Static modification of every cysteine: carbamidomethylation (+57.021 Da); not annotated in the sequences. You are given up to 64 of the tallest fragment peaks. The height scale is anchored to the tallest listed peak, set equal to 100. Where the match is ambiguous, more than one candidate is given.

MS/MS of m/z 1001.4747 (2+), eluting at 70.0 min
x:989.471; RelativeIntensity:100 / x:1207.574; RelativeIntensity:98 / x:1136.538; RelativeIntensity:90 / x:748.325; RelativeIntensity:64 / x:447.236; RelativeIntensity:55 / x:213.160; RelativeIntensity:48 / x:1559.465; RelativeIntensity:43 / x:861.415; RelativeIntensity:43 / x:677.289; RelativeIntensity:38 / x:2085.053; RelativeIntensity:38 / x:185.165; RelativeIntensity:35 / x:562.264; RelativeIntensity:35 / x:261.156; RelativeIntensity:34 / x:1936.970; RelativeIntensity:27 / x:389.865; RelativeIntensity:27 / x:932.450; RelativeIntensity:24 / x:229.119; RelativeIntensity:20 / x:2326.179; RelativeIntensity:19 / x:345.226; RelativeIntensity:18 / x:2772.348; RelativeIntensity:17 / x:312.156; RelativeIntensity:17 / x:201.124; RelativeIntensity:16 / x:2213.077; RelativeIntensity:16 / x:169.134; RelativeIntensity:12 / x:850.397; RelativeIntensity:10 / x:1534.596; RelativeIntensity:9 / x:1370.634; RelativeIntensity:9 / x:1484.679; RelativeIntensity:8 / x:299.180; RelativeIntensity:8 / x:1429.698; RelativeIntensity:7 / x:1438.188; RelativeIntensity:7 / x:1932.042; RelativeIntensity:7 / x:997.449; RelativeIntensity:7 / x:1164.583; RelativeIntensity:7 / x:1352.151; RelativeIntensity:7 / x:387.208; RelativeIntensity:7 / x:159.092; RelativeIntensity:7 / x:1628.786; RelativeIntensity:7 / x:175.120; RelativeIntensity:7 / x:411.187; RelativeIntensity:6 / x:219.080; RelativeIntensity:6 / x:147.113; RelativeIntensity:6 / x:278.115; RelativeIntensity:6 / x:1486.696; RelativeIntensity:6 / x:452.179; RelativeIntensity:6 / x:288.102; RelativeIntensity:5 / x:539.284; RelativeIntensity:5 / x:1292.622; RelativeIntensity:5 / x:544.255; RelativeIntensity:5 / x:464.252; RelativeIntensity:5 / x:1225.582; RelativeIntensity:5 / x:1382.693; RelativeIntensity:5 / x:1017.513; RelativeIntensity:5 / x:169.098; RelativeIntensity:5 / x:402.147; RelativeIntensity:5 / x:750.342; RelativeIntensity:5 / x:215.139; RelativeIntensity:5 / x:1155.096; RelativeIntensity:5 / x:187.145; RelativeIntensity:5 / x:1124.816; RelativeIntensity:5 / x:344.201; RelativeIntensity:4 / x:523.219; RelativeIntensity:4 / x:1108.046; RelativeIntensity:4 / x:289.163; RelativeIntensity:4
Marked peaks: 147.113 = y(1) +K, 261.156 = y(3) +GG, 447.236 = y(4) +W, 562.264 = y(5) +D, 677.289 = y(6) +D, 748.325 = y(7) +A, 861.415 = y(8) +L, 932.450 = y(9) +A, 989.471 = y(10) +G, 1136.538 = y(11) +F, 1207.574 = y(12) +A, 1370.634 = y(13) +Y, 1484.679 = y(14) +N, 213.160 = b(2) +VL, 344.201 = b(3) +M, 544.255 = y(5)-H2O, 185.165 = a(2), 219.080 = internal MS, 278.115 = internal NY, 452.179 = internal SSNY, 159.092 = imm W
Top candidate: VLMSSNYAFGALADDWGGK
Chance of being right: 0.99
PTMs: none; Mass error: +2.3 ppm; Matched intensity: 61%; Cleavages seen: 15 of 18; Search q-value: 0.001; Protein match: Flavodoxin (FUT82_06030, A0A0B7GVF8); Measured neutral mass: 2000.935 Da

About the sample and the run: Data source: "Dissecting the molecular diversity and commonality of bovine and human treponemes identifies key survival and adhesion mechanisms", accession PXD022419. Digestion was done with trypsin. Which instrument? Q Exactive.